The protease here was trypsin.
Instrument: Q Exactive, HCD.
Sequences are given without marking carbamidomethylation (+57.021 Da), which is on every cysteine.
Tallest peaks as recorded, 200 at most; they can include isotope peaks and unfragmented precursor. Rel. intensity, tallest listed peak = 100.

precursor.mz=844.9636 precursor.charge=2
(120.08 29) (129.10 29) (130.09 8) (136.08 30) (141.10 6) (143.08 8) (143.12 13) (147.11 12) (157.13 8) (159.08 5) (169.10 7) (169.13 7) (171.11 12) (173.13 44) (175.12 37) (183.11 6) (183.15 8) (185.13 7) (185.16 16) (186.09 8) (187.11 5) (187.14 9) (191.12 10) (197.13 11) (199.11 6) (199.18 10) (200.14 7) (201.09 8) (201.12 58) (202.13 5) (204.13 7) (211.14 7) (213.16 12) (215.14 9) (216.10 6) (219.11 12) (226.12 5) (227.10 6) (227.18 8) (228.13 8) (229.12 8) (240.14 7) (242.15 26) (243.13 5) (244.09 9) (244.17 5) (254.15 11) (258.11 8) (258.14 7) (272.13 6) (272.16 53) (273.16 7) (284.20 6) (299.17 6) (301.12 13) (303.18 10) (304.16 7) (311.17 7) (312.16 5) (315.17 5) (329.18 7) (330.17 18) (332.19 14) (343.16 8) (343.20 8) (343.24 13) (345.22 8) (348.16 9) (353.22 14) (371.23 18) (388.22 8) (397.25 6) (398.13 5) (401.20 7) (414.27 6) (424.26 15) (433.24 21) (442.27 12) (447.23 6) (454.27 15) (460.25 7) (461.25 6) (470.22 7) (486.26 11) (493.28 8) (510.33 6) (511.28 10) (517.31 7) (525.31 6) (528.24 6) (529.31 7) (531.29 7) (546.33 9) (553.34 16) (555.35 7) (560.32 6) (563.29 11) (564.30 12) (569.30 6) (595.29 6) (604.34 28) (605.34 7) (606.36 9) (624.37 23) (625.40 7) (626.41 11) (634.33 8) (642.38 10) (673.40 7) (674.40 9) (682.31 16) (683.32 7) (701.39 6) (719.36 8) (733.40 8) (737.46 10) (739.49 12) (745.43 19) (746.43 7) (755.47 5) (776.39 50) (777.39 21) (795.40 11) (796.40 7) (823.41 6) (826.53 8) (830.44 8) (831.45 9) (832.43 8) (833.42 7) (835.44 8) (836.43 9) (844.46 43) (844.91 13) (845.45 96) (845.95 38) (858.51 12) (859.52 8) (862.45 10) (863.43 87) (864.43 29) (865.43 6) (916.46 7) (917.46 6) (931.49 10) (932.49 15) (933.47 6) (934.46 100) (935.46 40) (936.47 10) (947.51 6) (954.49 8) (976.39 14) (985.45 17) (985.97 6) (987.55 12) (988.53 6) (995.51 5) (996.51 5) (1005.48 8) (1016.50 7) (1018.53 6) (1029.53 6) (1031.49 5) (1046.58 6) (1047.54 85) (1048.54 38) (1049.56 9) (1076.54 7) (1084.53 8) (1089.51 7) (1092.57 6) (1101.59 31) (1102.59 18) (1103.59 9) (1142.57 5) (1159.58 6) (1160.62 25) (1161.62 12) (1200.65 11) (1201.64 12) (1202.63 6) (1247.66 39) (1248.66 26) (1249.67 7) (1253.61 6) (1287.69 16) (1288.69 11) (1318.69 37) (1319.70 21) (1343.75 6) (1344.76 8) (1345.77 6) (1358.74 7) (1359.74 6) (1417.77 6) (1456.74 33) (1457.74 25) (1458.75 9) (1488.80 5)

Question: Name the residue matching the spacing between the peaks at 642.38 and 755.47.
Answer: The difference is 113.09, which corresponds to leucine or isoleucine (L/I), residue mass 113.08.

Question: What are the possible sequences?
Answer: SLAVASLLASGDSTLQR
Confidence: 99%

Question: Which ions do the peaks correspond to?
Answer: 143.12 (AV-28 internal), 157.13 (LA-28 internal), 159.08 (AS internal), 171.11 (AV internal), 173.13 (a_2), 175.12 (y_1), 183.11 (b_2-18), 185.13 (LA internal), 187.14 (TL-28 internal), 197.13 (TL-18 internal), 199.18 (LL-28 internal), 201.12 (b_2), 202.13 (b_2 iso1), 215.14 (TL internal), 216.10 (ASG internal), 227.18 (LL internal), 240.14 (VAS-18 internal), 242.15 (LQ internal), 244.17 (a_3), 254.15 (b_3-18), 258.14 (VAS internal), 272.16 (b_3), 273.16 (b_3 iso1), 284.20 (LAV internal), 303.18 (y_2), 329.18 (AVAS internal), 343.20 (TLQ internal), 343.24 (a_4), 353.22 (b_4-18), 371.23 (b_4), 424.26 (b_5-18), 511.28 (b_6-18), 517.31 (y_4), 604.34 (y_5), 605.34 (y_5 iso1), 624.37 (b_7-18), 642.38 (b_7), 719.36 (y_6), 737.46 (b_8-18), 755.47 (b_8), 776.39 (y_7), 777.39 (y_7 iso1), 863.43 (y_8), 864.43 (y_8 iso1), 865.43 (y_8 iso2), 916.46 (y_9-18), 917.46 (y_9-18 iso1), 934.46 (y_9), 935.46 (y_9 iso1), 936.47 (y_9 iso2), 1029.53 (y_10-18), 1047.54 (y_10), 1048.54 (y_10 iso1), 1049.56 (y_10 iso2), 1160.62 (y_11), 1161.62 (y_11 iso1), 1247.66 (y_12), 1248.66 (y_12 iso1), 1249.67 (y_12 iso2), 1318.69 (y_13), 1319.70 (y_13 iso1), 1417.77 (y_14), 1488.80 (y_15)

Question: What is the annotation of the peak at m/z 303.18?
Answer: The peak at m/z 303.18 is y_2: the last 2 residues (QR), charge 1+.

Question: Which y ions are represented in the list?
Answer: y1, y2, y4, y5, y6, y7, y8, y9, y10, y11, y12, y13, y14 and y15.

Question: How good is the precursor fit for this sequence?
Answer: The calculated value is m/z 844.9625, and the resulting error is +1.3 ppm.